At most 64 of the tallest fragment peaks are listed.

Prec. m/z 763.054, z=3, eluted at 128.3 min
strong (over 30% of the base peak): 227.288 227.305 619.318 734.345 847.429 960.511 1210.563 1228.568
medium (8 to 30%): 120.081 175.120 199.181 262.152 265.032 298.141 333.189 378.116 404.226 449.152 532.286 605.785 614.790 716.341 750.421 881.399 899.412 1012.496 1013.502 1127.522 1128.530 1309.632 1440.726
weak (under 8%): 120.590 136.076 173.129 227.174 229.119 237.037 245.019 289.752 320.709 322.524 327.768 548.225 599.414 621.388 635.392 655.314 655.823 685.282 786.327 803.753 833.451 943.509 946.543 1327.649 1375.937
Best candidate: DC[Methylthio]IAVHTLLDTVLLDSQAASR
Assignment confidence: 99%
Modifications: methylthio (MMTS) blocking on C2
Bond coverage: 19 of 20
Neutral mass: 2286.140 Da
Annotation:
y1	175.120
y2	262.152
y3	333.189
y4	404.226
y5	532.286
y6	619.318
y7	734.345
y8	847.429
y9	960.511
b2	265.032
b3	378.116
b4	449.152
b5	548.225
b6	685.282
b7	786.327
b8	899.412
b9	1012.496
b10	1127.522
b11	1228.568
b11(2+)	614.790
b12	1327.649
b13	1440.726
b19(2+)	1013.502
y7-H2O	716.341
b8-H2O	881.399
b11-H2O	1210.563
b11-H2O(2+)	605.785
b12-H2O	1309.632
b12-H2O(2+)	655.314
a2	237.037
int. LL-CO	199.181
int. LL	227.174
int. LD	229.119
b10 iso1	1128.530

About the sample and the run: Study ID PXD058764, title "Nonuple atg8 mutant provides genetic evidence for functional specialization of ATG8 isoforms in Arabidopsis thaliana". The sample was prepared from Arabidopsis thaliana. Sample details: strain: Col-0; material: seedlings, 7-day-old; extract: streptavidin pull-down of biotinylated proteins, on-bead trypsin digest. Cleavage enzyme: trypsin. Measured on Orbitrap Exploris 480 (HCD).